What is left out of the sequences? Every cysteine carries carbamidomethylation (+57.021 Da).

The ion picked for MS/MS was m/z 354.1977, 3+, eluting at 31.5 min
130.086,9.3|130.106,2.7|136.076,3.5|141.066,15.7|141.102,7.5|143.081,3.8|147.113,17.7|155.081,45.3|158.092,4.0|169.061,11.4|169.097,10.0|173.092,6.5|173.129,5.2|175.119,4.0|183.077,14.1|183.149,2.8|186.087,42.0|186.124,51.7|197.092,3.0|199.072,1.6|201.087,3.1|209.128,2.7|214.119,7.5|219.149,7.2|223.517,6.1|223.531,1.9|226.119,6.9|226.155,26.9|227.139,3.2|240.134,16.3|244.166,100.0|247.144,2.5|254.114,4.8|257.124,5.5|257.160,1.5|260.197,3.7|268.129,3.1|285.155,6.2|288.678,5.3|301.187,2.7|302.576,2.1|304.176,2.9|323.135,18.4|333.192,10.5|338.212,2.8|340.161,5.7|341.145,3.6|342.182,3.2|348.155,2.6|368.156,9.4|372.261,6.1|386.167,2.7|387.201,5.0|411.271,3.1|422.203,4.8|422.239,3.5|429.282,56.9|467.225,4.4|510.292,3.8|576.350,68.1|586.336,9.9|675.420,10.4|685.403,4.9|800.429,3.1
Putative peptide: EAANVFGKPK
Conf.: 99%
Modifications: none
Molecular formula: C48H77N13O14
Calculated monoisotopic mass: 1059.5713 Da
Mass error: -0.0 ppm
Intensity explained: 69%
Bonds covered: 7 of 9
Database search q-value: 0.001
Observed mass: 1059.571 Da
Stretches of unproven order: E1-A2, A3-N4
Identified fragments:
130.086: y1-NH3
143.081: int. AA
147.113: y1
158.092: int. AN-CO
173.092: a2
183.077: b2-H2O
186.087: int. AN
186.124: int. GK
201.087: b2
214.119: int. NV
219.149: int. VF-CO
226.155: y2-H2O
227.139: y2-NH3
244.166: y2
247.144: int. VF
254.114: b3-H2O
257.124: int. AAN
285.155: int. ANV
288.678: y5^2
333.192: int. FGK
338.212: y6^2
368.156: b4-H2O
372.261: y3
386.167: b4
411.271: y4-H2O
422.239: y8-NH3^2
429.282: y4
467.225: b5-H2O
576.350: y5
675.420: y6

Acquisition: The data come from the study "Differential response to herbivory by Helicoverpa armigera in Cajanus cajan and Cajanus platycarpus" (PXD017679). The biological material was derived from Cajanus cajan. Experimental condition: material: leaf. Proteins were cut into peptides with trypsin. Spectra were acquired on Q Exactive HF.